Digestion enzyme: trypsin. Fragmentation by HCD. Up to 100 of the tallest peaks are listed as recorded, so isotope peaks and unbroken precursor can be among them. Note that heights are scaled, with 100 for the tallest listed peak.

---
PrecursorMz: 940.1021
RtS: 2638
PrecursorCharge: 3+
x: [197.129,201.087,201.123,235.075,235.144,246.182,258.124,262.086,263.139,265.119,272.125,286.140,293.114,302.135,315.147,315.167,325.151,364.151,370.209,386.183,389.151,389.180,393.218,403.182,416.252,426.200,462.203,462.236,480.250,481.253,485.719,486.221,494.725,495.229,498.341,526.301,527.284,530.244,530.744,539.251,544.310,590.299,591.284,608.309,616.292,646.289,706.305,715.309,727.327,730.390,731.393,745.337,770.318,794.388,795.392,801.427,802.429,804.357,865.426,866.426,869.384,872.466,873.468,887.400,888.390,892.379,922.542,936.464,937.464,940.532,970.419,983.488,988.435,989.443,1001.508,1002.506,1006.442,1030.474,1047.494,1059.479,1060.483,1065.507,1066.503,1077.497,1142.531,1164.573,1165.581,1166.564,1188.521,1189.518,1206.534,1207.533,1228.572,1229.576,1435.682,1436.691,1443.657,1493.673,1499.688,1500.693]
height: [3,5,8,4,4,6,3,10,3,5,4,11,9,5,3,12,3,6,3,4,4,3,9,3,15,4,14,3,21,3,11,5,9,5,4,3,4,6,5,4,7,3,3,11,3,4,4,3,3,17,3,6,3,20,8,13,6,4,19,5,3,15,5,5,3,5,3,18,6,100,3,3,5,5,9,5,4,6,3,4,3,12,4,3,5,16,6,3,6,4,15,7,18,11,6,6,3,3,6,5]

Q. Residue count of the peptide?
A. Its length is 26 residues.

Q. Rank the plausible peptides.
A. TVNM(+15.99)PSSATTAEIGDVYEAAWQSM(+15.99)VK - firm

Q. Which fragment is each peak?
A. 246.182 = y2+ | 393.218 = y3+ | 480.250 = y4+ | 608.309 = y5+ | 794.388 = y6+ | 865.426 = y7+ | 936.464 = y8+ | 1065.507 = y9+ | 1228.572 = y10+ | 1499.688 = y13+ | 201.123 = b2+ | 315.167 = b3+ | 462.203 = b4+ | 646.289 = b6+ | 804.357 = b8+ | 1077.497 = b11+ | 1206.534 = b12+ | 416.252 = y4-CH4SO+ | 462.236 = y4-H2O+ | 544.310 = y5-CH4SO+ | 590.299 = y5-H2O+ | 591.284 = y5-NH3+ | 730.390 = y6-CH4SO+ | 389.180 = y6-NH3++ | 801.427 = y7-CH4SO+ | 872.466 = y8-CH4SO+ | 1001.508 = y9-CH4SO+ | 1047.494 = y9-H2O+ | 1164.573 = y10-CH4SO+ | 1435.682 = y13-CH4SO+ | 715.309 = b7-H2O+ | 887.400 = b9-H2O+ | 988.435 = b10-H2O+ | 1059.479 = b11-H2O+ | 1142.531 = b12-CH4SO+ | 1188.521 = b12-H2O+ | 201.087 = int AE | 235.075 = int SM(+15.99) | 235.144 = int VY-CO | 258.124 = int AW | 262.086 = int NM(+15.99) | 263.139 = int VY | 265.119 = int YE-CO | 272.125 = int PSS | 286.140 = int IGD | 293.114 = int YE | 302.135 = int TAE | 315.147 = int WQ | 364.151 = int YEA | 386.183 = int AWQ | 403.182 = int TTAE | 481.253 = y4+ isotope | 731.393 = y6-CH4SO+ isotope | 795.392 = y6+ isotope | 802.429 = y7-CH4SO+ isotope | 866.426 = y7+ isotope | 873.468 = y8-CH4SO+ isotope | 937.464 = y8+ isotope | 989.443 = b10-H2O+ isotope | 1002.506 = y9-CH4SO+ isotope | 1060.483 = b11-H2O+ isotope | 1066.503 = y9+ isotope | 1165.581 = y10-CH4SO+ isotope | 1189.518 = b12-H2O+ isotope | 1207.533 = b12+ isotope | 1229.576 = y10+ isotope | 1436.691 = y13-CH4SO+ isotope | 1500.693 = y13+ isotope

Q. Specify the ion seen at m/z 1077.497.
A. The peak at m/z 1077.497 is assigned to b11+, which represents the first 11 residues (TVNMPSSATTA), charge 1+.